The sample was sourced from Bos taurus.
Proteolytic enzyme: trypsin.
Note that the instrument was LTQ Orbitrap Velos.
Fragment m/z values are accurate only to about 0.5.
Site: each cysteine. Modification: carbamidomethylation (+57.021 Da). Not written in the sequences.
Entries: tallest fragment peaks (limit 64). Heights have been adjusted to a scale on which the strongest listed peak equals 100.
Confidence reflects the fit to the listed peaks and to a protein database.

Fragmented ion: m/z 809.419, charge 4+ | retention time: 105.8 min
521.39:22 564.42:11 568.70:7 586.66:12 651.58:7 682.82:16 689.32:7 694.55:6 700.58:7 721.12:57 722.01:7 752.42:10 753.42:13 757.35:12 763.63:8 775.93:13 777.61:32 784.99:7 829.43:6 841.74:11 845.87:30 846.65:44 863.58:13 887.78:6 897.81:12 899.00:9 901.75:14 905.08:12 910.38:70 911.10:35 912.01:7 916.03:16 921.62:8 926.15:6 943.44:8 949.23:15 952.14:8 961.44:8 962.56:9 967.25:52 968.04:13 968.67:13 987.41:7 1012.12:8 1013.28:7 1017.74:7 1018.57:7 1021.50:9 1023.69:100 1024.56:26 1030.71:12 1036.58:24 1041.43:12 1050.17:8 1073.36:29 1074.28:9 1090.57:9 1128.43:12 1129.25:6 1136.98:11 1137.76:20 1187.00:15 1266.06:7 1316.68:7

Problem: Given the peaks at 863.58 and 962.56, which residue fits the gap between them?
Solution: A difference of 98.98 is observed; it matches valine (V), residue mass 99.07.

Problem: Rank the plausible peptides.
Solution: KFDVNTSAVQVLIEHIGNLDRAYEFAER, 99%

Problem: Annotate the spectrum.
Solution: 1041.43 y8+ | 521.39 y8++ | 721.12 y12++ | 777.61 y13++ | 845.87 y14++ | 564.42 y14+++ | 910.38 y15++ | 967.25 y16++ | 1023.69 y17++ | 682.82 y17+++ | 1073.36 y18++ | 1136.98 y19++ | 1187.00 y20++ | 916.03 y24+++ | 987.41 y26+++ | 863.58 b8+ | 962.56 b9+ | 1090.57 b10+ | 841.74 b15++

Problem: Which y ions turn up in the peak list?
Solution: y8, y12, y13, y14, y15, y16, y17, y18, y19, y20, y24 and y26.

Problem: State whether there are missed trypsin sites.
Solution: The chain stayed uncut after K1 and R21, which makes 2.

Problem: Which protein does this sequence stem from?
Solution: Clathrin heavy chain 1 (CLTC, P49951), residues 1074 to 1101.

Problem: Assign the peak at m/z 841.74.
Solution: m/z 841.74 is labelled b15++, which refers to the first 15 residues (KFDVNTSAVQVLIEH), charge 2+.